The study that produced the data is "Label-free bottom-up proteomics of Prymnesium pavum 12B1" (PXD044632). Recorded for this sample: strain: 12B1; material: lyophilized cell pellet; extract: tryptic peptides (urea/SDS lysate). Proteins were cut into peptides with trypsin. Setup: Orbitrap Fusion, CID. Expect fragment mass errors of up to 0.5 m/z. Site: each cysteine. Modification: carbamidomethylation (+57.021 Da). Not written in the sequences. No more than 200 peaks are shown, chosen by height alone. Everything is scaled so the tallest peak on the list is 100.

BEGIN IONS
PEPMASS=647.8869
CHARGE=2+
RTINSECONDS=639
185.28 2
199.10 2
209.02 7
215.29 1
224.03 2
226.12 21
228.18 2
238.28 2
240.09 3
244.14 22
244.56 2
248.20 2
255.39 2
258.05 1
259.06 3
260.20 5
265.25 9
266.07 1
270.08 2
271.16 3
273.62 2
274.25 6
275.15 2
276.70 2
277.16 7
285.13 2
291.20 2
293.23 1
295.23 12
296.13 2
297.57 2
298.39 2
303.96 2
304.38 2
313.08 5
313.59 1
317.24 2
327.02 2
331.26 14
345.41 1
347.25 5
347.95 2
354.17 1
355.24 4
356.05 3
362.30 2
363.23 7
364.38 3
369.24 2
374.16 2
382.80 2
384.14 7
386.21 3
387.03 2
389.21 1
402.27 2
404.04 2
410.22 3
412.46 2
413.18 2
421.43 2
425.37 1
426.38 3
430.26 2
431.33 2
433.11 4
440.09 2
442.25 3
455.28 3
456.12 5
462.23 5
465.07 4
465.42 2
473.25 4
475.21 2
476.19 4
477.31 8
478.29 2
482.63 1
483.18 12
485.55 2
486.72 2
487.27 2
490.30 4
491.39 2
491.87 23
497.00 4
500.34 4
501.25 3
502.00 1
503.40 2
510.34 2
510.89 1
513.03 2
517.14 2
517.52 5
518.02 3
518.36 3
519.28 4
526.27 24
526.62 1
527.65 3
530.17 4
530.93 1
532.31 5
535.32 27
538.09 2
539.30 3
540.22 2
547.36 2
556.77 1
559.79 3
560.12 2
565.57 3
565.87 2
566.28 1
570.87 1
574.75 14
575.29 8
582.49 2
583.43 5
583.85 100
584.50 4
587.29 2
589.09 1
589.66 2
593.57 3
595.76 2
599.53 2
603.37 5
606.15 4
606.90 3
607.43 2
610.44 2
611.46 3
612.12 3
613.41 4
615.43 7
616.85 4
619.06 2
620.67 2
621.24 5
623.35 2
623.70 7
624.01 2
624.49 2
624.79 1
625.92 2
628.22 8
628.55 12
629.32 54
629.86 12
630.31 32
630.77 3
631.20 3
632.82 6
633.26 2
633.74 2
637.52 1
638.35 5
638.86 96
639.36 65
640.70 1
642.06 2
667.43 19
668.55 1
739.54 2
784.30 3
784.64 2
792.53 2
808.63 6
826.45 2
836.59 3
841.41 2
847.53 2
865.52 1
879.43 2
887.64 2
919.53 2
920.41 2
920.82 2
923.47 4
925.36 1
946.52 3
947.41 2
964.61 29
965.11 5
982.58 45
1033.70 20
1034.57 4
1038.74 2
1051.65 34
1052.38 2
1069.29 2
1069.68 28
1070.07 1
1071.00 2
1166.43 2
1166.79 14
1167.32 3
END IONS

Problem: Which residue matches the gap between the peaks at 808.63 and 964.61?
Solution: The gap amounts to 155.98; the matching residue is arginine (R) at residue mass 156.10.

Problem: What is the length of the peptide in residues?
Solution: A total of 12 residues.

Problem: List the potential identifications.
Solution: ALKLASHSRGVR (probable)

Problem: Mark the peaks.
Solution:
638.86: p-H2O++
982.58: y9
964.61: b9
491.87: y9++
331.26: y3
295.23: b3-H2O
274.25: y2
808.63: b8
426.38: b4
487.27: y4

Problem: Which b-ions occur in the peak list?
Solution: b4, b8 and b9.

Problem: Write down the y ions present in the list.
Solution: y2, y3, y4 and y9.